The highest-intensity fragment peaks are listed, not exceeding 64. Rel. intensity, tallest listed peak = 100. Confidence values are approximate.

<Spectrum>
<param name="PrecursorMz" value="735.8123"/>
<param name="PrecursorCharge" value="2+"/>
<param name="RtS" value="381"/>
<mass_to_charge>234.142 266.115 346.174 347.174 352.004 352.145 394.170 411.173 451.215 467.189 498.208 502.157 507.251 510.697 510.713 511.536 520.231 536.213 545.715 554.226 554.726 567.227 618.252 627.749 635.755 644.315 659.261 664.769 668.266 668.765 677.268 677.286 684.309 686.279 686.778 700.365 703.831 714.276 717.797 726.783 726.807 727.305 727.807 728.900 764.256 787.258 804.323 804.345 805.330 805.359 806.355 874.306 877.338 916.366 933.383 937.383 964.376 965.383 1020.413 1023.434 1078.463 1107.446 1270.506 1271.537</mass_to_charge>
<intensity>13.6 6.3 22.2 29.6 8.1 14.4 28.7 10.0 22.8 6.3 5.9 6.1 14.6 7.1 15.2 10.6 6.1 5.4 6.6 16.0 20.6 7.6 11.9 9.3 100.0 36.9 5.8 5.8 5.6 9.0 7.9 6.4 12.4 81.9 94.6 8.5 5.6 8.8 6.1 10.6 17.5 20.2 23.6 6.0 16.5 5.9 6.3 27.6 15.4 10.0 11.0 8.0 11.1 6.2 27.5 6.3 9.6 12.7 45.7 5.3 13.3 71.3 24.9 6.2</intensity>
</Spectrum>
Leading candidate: VTYSSEC(cam)HLC(cam)SK
Posterior probability: 0.99
Elemental formula: C60H95N17O22S2; Theoretical neutral mass: 1469.6279 Da; Backbone bonds with an ion: 10 of 11; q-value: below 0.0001; Precursor neutral mass: 1469.610 Da
Fragment matches:
y2	234.142
b3-18	346.174
int. TYS	352.145
y3	394.170
b4	451.215
y7^2+	467.189
int. HLC(cam)S	498.208
y4	507.251
y8^2+	510.713
b5-18	520.231
y9-17^2+	545.715
y9^2+	554.226
y9^2+ M+1	554.726
y10^2+	635.755
y5	644.315
y11-18^2+	677.286
y11^2+	686.279
y11^2+ M+1	686.778
parent-18^2+	726.807
parent-17^2+	727.305
parent-17^2+ M+1	727.807
y6	804.345
y7-17	916.366
y7	933.383
b8	964.376
y8	1020.413
y9	1107.446
y10	1270.506

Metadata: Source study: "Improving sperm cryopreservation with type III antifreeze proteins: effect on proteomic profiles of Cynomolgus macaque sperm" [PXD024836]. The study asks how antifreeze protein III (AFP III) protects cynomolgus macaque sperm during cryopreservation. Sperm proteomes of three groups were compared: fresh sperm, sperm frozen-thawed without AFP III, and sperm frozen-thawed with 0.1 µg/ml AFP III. Experimental condition: organism: Macaca fascicularis; material: sperm. The peptides come from proteins digested with trypsin. The instrument used was timsTOF Pro.